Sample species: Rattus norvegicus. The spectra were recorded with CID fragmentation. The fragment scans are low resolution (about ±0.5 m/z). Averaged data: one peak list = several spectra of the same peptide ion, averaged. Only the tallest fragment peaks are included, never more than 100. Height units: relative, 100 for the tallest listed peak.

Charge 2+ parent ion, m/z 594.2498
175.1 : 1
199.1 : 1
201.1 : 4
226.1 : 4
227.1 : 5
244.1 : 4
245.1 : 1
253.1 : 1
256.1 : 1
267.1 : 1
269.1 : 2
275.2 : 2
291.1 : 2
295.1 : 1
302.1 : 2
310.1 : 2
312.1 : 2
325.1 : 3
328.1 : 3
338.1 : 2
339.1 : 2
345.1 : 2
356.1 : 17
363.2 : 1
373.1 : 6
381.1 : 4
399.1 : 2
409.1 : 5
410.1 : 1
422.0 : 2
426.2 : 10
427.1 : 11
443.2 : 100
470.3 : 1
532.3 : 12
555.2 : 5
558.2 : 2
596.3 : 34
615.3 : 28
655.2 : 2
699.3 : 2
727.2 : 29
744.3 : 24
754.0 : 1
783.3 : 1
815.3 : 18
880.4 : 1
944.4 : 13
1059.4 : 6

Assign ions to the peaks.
{"175.1": "y1", "443.2": "y4", "558.2": "y5", "615.3": "y6", "744.3": "y7", "815.3": "y8", "944.4": "y9", "1059.4": "y10", "244.1": "b2", "373.1": "b3", "328.1": "y3-H2O", "399.1": "y8-H2O²⁺", "226.1": "b2-H2O", "227.1": "b2-NH3", "356.1": "b3-NH3", "427.1": "b4-NH3", "555.2": "b5-H2O", "426.2": "b4-H2O or y4-NH3", "727.2": "b7-H2O or y7-NH3"}

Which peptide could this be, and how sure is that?
QDEAEGDPGNR - 99%

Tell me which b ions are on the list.
b2 and b3.

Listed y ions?
y1, y4, y5, y6, y7, y8, y9 and y10.